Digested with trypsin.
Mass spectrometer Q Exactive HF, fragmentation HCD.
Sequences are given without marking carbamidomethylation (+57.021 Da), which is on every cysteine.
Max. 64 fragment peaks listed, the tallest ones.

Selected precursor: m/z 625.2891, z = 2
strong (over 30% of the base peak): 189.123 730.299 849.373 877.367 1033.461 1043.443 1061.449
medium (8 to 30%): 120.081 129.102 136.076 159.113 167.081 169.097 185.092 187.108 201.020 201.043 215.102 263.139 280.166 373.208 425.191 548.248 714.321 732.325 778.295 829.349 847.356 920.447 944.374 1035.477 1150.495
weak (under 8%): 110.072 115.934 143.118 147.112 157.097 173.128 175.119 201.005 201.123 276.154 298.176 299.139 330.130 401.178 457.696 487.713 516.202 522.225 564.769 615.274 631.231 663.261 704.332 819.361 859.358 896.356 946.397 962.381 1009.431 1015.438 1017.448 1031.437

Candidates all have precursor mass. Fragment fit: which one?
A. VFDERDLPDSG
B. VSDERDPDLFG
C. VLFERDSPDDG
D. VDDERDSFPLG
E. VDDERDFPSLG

Option E: VDDERDFPSLG.

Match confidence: high, 99%
What each peak is:
- imm F, 120.081
- int. PS-CO, 157.097
- int. PS-H2O, 167.081
- int. SL-CO, 173.128
- int. PS, 185.092
- a2, 187.108
- y2, 189.123
- int. SL, 201.123
- b2, 215.102
- y3, 276.154
- int. PSL-H2O, 280.166
- int. PSL, 298.176
- b5-H2O++, 299.139
- b3, 330.130
- y4, 373.208
- int. DER, 401.178
- b8++, 487.713
- int. DDER, 516.202
- b9-H2O++, 522.225
- int. ERDF, 548.248
- b5, 615.274
- b6, 730.299
- a7, 849.373
- b7-H2O, 859.358
- b7, 877.367
- y8, 920.447
- a9, 1033.461
- y9, 1035.477
- b9-H2O, 1043.443
- b9, 1061.449
- y10, 1150.495